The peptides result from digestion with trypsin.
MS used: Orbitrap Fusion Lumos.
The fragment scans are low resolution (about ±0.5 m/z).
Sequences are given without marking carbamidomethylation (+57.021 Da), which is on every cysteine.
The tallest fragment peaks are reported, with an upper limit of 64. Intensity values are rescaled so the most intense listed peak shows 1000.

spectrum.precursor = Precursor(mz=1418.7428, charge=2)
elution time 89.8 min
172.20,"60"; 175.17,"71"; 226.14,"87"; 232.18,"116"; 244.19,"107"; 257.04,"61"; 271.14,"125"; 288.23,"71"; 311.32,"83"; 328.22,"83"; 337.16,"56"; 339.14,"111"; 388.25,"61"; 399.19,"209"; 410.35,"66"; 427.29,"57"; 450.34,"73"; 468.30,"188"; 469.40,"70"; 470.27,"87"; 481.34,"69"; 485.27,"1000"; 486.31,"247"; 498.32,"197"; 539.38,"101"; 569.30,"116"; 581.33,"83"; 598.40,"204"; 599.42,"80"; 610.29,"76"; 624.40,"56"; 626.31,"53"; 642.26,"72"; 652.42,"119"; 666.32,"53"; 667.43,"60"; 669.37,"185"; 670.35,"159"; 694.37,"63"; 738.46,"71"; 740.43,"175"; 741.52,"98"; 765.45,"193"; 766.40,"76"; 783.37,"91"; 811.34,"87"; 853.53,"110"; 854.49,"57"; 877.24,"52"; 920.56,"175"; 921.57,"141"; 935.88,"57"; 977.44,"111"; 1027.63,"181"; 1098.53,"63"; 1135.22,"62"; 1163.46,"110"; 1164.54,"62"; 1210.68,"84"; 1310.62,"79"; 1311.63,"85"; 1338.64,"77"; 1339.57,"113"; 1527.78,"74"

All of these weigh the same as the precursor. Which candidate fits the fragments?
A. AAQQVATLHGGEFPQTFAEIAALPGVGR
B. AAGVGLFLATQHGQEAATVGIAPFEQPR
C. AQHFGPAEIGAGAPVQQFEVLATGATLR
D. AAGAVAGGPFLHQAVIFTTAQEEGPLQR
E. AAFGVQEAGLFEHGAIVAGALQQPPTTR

A.

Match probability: 0.99
Peaks accounted for: [(485.27, "y5"), (486.31, "y5 13C"), (399.19, "b4"), (598.40, "y6"), (498.32, "b5"), (765.45, "b8-H2O"), (468.30, "y5-NH3"), (669.37, "y7"), (1027.63, "y20++"), (920.56, "b9"), (740.43, "y8"), (670.35, "b7"), (271.14, "b3"), (652.42, "b7-H2O or y7-NH3"), (232.18, "y2"), (569.30, "b6"), (977.44, "b10"), (1163.46, "b12"), (853.53, "y9"), (741.52, "y8 13C"), (783.37, "b8"), (470.27, "a5"), (1210.68, "y24-H2O++"), (581.33, "y6-NH3"), (599.42, "y6 13C"), (1310.62, "b13"), (642.26, "a7"), (175.17, "y1"), (469.40, "y5-NH3 13C"), (481.34, "b5-NH3"), (1164.54, "b12 13C"), (388.25, "y4"), (854.49, "y9 13C")]